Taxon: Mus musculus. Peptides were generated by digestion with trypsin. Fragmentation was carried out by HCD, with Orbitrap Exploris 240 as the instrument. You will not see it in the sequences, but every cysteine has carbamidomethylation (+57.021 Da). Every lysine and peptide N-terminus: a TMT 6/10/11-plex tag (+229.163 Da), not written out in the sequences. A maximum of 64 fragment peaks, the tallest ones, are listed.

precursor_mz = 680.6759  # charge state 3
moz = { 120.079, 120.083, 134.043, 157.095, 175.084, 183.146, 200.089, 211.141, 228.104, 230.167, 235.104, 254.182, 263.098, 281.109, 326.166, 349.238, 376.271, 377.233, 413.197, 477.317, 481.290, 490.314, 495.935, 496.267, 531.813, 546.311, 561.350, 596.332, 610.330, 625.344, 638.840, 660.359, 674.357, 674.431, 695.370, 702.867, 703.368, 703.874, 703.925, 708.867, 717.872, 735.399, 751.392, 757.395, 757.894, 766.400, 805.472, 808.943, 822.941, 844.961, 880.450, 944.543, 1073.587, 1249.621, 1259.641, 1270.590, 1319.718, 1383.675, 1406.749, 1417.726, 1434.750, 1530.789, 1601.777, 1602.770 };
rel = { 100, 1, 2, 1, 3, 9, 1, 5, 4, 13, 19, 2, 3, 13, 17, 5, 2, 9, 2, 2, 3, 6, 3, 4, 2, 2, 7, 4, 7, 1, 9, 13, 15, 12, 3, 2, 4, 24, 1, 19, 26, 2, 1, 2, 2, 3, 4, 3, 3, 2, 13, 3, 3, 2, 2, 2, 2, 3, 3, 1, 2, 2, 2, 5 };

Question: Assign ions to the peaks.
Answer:
y1 +D 134.043
y2 +F 281.109
b1 +F 377.233
b2 +L 490.314
b3 +A 561.350
b4 +L 674.431
b5 +M 805.472
b6++ +R 481.290
b8++ +EE 610.330
b9++ +G 638.840
b10++ +A 674.357
b11 +S 1434.750
b11++ 717.872
b12++ +P 766.400
b13++ +L 822.941
b14++ +D 880.450
y2-H2O 263.098
b6-NH3 944.543
b7-NH3 1073.587
b9-NH3 1259.641
b11-NH3 1417.726
b11-H2O++ 708.867
b12-H2O++ 757.395
a1 349.238
a11 1406.749
internal PL-CO 183.146
internal PL 211.141
internal PLD 326.166
internal SPLD 413.197
F immonium 120.079
intact tag 230.167
b12-H2O++ M+1 757.894

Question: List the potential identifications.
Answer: FLALMREEGASPLDFD, 99%

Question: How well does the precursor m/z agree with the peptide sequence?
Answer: Against the calculated m/z of 680.6818, the error is -8.7 ppm.

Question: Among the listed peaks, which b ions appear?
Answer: b1, b2, b3, b4, b5, b6, b8, b9, b10, b11, b12, b13 and b14.

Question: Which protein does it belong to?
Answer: Vesicle-fusing ATPase (Nsf, P46460), residues 729 to 744.